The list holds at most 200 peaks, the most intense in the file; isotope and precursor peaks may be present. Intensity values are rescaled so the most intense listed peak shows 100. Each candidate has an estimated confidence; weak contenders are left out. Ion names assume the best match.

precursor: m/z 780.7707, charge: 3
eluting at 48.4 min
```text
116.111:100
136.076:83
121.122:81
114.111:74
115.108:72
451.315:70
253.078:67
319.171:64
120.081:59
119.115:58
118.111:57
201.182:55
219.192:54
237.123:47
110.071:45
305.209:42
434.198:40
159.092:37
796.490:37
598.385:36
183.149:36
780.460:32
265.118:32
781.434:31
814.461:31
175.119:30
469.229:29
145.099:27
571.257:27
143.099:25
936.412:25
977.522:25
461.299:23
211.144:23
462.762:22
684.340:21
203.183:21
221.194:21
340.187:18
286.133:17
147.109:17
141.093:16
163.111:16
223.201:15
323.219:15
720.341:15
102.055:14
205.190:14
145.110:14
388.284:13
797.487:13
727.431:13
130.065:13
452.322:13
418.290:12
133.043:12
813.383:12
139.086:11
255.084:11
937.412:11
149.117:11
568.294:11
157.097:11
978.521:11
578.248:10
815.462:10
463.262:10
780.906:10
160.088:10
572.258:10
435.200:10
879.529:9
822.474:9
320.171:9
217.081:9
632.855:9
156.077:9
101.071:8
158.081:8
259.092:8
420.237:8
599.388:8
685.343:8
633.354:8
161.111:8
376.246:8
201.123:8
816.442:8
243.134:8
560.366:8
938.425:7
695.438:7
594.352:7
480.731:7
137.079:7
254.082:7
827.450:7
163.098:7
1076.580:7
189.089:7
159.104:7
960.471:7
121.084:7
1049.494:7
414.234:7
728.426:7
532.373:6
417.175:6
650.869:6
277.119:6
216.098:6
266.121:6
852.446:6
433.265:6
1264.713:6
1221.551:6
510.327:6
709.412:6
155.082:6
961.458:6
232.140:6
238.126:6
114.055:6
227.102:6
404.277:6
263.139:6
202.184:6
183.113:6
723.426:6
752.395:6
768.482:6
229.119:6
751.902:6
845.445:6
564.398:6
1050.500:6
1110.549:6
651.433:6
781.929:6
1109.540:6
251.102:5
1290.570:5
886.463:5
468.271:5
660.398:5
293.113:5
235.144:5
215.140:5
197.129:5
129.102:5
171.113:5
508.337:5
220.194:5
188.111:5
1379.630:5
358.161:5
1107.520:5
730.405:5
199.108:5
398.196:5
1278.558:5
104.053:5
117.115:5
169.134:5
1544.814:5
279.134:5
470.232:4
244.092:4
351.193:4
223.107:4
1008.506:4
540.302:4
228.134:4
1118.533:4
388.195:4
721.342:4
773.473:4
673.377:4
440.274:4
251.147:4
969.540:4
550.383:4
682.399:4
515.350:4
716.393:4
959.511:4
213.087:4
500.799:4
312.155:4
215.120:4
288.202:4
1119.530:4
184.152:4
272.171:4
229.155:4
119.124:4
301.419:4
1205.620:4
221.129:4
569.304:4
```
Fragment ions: 451.315 y1 | 598.385 y2 | 727.431 y3 | 814.461 y4 | 977.522 y5 | 1076.580 y6 | 1205.620 y7 | 1544.814 y10 | 265.118 b2 | 796.490 b4 | 1264.713 b8 | 632.855 b8(2+) | 682.399 b9(2+) | 709.412 y3-18 | 959.511 y5-18 | 673.377 b9-18(2+) | 237.123 a2 | 340.187 internal PIE | 358.161 internal EEV | 469.229 internal PIEE | 568.294 internal PIEEV | 695.438 internal YVK(itraq8) | 102.055 imm(E) | 136.076 imm(Y) | 305.209 cleaved tag | 114.111 tag reporter | 115.108 tag reporter | 116.111 tag reporter | 117.115 tag reporter | 118.111 tag reporter | 119.115 tag reporter | 121.122 tag reporter | 137.079 imm(Y) 13C | 238.126 a2 13C | 266.121 b2 13C | 452.322 y1 13C | 470.232 internal PIEE 13C | 599.388 y2 13C | 633.354 b8(2+) 13C | 797.487 b4 13C | 815.462 y4 13C | 978.521 y5 13C
Candidates: {"TYVK(itraq8)PIEEVYSEFK(itraq8)": 0.99}
Elemental formula: C96[13C]14H170N22[15N]2O31
Mass error: +1.2 ppm
Intensity explained: 38%
Precursor neutral mass: 2339.290 Da
Residues whose order the peaks leave open: T1-Y2, V3-K4, P5-E7

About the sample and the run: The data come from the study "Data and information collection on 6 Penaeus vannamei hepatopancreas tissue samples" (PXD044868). Taxon: Penaeus vannamei. The sample: material: hepatopancreas; treatment: white spot syndrome virus infection; time: 12 h post infection. Protease used: trypsin. The instrument was Q Exactive HF.